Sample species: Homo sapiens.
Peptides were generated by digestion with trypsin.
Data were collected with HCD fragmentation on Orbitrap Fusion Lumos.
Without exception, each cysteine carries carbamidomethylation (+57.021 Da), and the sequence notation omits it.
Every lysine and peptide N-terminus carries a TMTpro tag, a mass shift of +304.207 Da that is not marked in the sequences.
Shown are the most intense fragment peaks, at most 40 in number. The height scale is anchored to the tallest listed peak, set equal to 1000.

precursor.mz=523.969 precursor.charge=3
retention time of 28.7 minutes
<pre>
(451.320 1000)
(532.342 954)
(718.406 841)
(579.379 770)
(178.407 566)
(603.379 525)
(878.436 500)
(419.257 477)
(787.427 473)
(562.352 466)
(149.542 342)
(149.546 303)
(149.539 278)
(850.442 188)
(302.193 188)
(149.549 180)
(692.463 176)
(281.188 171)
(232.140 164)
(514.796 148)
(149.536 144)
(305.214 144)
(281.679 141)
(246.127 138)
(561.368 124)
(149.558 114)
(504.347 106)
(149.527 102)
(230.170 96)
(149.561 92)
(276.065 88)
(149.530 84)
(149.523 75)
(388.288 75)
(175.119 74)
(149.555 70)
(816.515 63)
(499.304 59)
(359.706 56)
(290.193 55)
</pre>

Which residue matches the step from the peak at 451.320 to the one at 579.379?
A difference of 128.059 is observed; it matches glutamine (Q), residue mass 128.059.

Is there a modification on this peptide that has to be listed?
Nope.

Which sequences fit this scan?
#1 NLADCLQK (confidence 99%)

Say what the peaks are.
y1 451.320 | y2 579.379 | y2++ 290.193 | y3 692.463 | b1 419.257 | b2 532.342 | b3 603.379 | b4 718.406 | b5 878.436 | y2-H2O 561.368 | y2-NH3 562.352 | y2-NH3++ 281.679 | a2 504.347 | a5 850.442 | int DC 276.065 | whole tag 305.214

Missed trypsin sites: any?
Missed sites: 0.

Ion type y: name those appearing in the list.
y1, y2 and y3.